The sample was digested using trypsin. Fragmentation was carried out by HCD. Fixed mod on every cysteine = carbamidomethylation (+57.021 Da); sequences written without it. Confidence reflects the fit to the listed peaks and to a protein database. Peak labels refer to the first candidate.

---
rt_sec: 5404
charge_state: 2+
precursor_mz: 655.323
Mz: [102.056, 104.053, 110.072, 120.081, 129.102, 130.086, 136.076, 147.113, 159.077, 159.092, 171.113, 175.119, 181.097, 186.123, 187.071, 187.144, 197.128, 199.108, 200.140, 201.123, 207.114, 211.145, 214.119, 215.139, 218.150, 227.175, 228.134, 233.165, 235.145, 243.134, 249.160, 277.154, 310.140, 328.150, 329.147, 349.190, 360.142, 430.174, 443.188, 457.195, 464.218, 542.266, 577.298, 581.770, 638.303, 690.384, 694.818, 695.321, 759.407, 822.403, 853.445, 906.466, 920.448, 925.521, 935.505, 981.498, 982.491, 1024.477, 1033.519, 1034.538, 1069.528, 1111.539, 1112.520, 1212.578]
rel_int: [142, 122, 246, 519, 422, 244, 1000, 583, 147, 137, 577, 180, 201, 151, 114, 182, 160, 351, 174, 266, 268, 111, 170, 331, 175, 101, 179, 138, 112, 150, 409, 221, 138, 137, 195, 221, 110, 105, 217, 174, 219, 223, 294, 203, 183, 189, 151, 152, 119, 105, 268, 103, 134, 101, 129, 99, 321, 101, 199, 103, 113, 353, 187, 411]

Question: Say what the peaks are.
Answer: y1 = 147.113 | y2 = 218.150 | y3 = 349.190 | y4 = 464.218 | y5 = 577.298 | y6 = 690.384 | y7 = 853.445 | y8 = 982.491 | y9 = 1111.539 | y10 = 1212.578 | b2 = 199.108 | b3 = 328.150 | b4 = 457.195 | y1-18 = 129.102 | y1-17 = 130.086 | y2-18 = 200.140 | y2-17 = 201.123 | b2-18 = 181.097 | b3-18 = 310.140 | a2 = 171.113 | int(LL) = 227.175 | int(YL-28) = 249.160 | int(YL) = 277.154 | int(TEE) = 360.142 | Imm-E = 102.056 | Imm-M = 104.053 | Imm-Y = 136.076

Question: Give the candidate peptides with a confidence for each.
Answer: PTEEYLLDMAK
ID confidence: near certain
Alternatives: n/a

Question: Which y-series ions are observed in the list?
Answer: y1, y2, y3, y4, y5, y6, y7, y8, y9 and y10.

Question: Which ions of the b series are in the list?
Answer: b2, b3 and b4.

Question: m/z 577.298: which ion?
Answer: Ion y5 is the peak at m/z 577.298: the last 5 residues (LDMAK), charge 1+.

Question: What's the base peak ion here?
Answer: m/z 136.076 represents Imm-Y, namely the immonium ion of tyrosine.